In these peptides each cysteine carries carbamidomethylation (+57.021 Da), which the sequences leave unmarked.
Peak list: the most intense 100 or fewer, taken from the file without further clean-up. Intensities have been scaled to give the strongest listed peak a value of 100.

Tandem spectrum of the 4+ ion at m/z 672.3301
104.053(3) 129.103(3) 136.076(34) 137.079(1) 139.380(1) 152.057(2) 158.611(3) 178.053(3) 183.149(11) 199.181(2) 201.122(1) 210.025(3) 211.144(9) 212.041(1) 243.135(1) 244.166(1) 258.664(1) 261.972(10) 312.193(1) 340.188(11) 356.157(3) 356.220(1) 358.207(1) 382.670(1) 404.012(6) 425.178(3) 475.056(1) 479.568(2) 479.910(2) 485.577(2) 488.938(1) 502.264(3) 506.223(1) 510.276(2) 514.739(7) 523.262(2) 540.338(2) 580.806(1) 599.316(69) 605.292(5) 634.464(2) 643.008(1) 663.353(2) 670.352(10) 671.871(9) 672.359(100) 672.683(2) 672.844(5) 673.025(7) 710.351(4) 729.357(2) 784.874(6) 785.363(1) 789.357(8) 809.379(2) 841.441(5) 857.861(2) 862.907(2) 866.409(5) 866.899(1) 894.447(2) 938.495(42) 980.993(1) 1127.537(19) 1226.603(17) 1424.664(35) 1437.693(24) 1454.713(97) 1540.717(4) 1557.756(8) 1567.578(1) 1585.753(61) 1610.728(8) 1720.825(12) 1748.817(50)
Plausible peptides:
- QSGGRGQYGHVVIDMYPLEPGSNPK [near certain, 99%]
Modified residues: none
Mass error: -2.1 ppm
Intensity explained: 67%
Backbone bonds with an ion: 12 of 24
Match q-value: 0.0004
Species: Escherichia coli
Observed mass: 2685.291 Da
Fragment annotation: 1454.71 -> b14+; 599.32 -> y6+; 1585.75 -> b15+; 1748.82 -> b16+; 938.50 -> y9+; 136.08 -> Imm-Y; 1437.69 -> b14-NH3+; 1127.54 -> b11+; 1226.60 -> b12+; 1720.83 -> a16+; 183.15 -> int. PL-CO; 340.19 -> int. PLE; 670.35 -> b13++; 211.14 -> int. PL; 1557.76 -> a15+; 514.74 -> b10++; 784.87 -> b15-NH3++; 841.44 -> y8+; 605.29 -> b12-NH3++; 710.35 -> y7-H2O+; 356.16 -> int. PGSN; 129.10 -> y1-H2O+; 104.05 -> Imm-M; 502.26 -> y5+; 485.58 -> b14+++; 243.14 -> int. LE; 506.22 -> b10-NH3++; 244.17 -> y2+; 358.21 -> y3+; 137.08 -> Imm-Y isotope

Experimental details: Sample: Escherichia coli. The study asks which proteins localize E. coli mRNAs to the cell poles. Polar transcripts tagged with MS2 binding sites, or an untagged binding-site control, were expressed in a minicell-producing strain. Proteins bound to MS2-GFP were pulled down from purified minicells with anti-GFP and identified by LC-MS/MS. Sample details: strain: chi1488 (minicell-producing); material: minicells (cell poles); extract: anti-GFP pull-down of MS2-GFP-bound RNA, on-bead tryptic digest. Enzymatic digestion was performed using trypsin. MS used: Q Exactive Plus. Processing: isotope clusters collapsed and converted to charge 1; other peaks left as measured.